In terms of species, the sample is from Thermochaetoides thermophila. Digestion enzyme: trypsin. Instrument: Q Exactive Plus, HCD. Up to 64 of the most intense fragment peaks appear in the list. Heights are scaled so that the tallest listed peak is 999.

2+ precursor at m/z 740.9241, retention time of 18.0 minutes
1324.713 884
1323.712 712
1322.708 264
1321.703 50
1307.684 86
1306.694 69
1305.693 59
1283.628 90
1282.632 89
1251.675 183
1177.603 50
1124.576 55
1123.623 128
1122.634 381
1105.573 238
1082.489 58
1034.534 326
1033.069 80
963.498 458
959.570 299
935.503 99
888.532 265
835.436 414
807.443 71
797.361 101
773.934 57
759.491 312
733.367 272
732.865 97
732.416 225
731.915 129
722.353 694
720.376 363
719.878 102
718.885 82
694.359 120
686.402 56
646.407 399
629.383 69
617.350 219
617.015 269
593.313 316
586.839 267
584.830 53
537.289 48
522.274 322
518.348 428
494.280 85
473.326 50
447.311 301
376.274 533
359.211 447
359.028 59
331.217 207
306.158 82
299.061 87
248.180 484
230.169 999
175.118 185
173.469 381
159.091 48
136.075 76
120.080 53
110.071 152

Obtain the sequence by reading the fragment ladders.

For the precursor at m/z 740.9241 in charge state 2+, the neutral mass is 1479.834 Da.

The y-ion series, read from the C-terminus, with a start of 19.018 (water plus a proton):
y1 376.274: +357.256 = K(+229.16)
y2 447.311: +71.037 = A
y3 518.348: +71.037 = A
y4 646.407: +128.059 = Q
y5 759.491: +113.084 = L/I
y6 888.532: +129.041 = E
y7 959.570: +71.038 = A
y8 1122.634: +163.064 = Y
From the end of the y ladder to the whole peptide (MH+): 358.21 = E with the terminal +229.16

Reading from the N-terminal end, the b series starts at a proton (1.007):
b1 359.211: +358.204 = E with the terminal +229.16
b2 522.274: +163.063 = Y
b3 593.313: +71.039 = A
b4 722.353: +129.040 = E
b5 835.436: +113.083 = L/I
b6 963.498: +128.062 = Q
b7 1034.534: +71.036 = A
b8 1105.573: +71.039 = A
Between the last b ion and the whole peptide (MH+ - H2O): 357.26 = K(+229.16)

So the match is [+229.1629]-EYAELQAAK[+229.1629], and its mass works out to 1479.834 Da. These steps cannot tell L from I.

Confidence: very high
Fragment ions: Y immonium = 136.075, tag ion = 230.169, a_1 = 331.217, b_1 = 359.211, y_1 = 376.274, y_2 = 447.311, a_2 = 494.280, y_3 = 518.348, b_2 = 522.274, b_3 = 593.313, y_4-NH3 = 629.383, y_4 = 646.407, a_4 = 694.359, b_4 = 722.353, precursor-H2O 2+ = 731.915, precursor-H2O 2+ 13C = 732.416, y_5 = 759.491, a_5 = 807.443, b_5 = 835.436, y_6 = 888.532, a_6 = 935.503, y_7 = 959.570, b_6 = 963.498, b_7 = 1034.534, b_8 = 1105.573, y_8 = 1122.634